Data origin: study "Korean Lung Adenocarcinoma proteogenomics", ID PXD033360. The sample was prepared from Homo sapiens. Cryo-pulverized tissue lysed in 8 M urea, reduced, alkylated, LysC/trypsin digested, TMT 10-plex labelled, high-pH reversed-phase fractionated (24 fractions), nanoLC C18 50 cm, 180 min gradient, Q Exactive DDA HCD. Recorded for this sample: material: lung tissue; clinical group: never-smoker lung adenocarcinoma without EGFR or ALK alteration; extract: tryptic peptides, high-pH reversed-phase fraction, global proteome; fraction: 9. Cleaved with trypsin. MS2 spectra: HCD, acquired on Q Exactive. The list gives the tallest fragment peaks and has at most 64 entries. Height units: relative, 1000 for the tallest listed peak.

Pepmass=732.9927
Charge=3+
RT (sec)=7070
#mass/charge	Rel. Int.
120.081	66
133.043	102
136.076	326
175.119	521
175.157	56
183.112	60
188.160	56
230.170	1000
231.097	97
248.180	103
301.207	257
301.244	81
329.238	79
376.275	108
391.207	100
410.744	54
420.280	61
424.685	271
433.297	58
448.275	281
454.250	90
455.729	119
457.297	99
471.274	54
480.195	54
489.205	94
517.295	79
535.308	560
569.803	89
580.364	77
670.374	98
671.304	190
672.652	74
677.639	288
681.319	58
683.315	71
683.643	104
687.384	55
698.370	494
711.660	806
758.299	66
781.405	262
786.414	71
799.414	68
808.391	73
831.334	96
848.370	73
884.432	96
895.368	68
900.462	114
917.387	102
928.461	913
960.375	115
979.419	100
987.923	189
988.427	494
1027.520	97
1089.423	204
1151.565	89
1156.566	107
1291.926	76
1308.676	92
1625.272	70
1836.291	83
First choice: [+229.1629]-AFSYTEVEEC[+57.0215]GC[+57.0215]M[+15.9949]GRR
Confidence: confident
Elemental formula: C87[13C]4H142N25[15N]O31S3
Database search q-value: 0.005
Organism: Homo sapiens
Order not fixed by the main ion series: E9-R15
Peaks accounted for: 120.081 (immonium F), 133.043 (immonium C(cam)), 136.076 (immonium Y), 175.119 (y1), 230.170 (tag ion), 301.207 (b1), 420.280 (a2), 448.275 (b2), 517.295 (b3-18), 535.308 (b3), 670.374 (a4), 698.370 (b4), 711.660 (p-64^3+), 781.405 (b5-18), 799.414 (b5), 900.462 (a6), 928.461 (b6), 1027.520 (b7), 1156.566 (b8)